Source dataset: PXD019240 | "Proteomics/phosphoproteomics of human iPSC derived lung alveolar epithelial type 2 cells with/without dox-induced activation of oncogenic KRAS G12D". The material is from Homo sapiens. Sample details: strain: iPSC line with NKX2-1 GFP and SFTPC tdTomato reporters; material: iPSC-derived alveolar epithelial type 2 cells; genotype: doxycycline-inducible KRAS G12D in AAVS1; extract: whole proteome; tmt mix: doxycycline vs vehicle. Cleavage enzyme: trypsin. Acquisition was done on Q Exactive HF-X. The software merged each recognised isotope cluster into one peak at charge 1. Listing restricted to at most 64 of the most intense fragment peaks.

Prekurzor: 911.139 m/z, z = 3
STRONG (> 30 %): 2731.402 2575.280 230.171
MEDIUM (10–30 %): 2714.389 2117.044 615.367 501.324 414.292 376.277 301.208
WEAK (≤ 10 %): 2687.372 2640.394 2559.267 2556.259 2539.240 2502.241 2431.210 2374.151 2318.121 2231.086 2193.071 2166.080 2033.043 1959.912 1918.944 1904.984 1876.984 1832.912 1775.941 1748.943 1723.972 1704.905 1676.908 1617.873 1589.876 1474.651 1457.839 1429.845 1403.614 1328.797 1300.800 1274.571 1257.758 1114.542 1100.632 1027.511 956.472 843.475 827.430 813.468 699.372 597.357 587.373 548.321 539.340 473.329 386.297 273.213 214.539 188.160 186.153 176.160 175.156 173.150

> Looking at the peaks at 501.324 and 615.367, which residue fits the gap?
A difference of 114.043 is observed; it matches asparagine (N), residue mass 114.043.

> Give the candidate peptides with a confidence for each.
[+229.1629]-ALSNPTSK[+229.1629]AEC[+57.0215]SAEQC[+57.0215]YK[+229.1629]
Match confidence: 99%

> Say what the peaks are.
230.17 = cleaved tag; 273.21 = a1; 301.21 = b1; 376.28 = y1; 386.30 = a2; 414.29 = b2; 473.33 = a3; 501.32 = b3; 539.34 = y2; 587.37 = a4; 597.36 = b4-H2O; 615.37 = b4; 699.37 = y3; 813.47 = b6; 827.43 = y4; 843.48 = PTSK[+229.1629]AE internal; 956.47 = y5; 1027.51 = y6; 1114.54 = y7; 1257.76 = b8; 1274.57 = y8; 1300.80 = a9; 1328.80 = b9; 1403.61 = y9; 1429.85 = a10; 1457.84 = b10; 1474.65 = y10; 1589.88 = a11; 1617.87 = b11; 1676.91 = a12; 1704.91 = b12; 1775.94 = b13; 1876.98 = a14; 1904.98 = b14; 1918.94 = y12; 2033.04 = b15; 2117.04 = y14; 2193.07 = b16; 2231.09 = y15; 2318.12 = y16; 2431.21 = y17; 2731.40 = precursor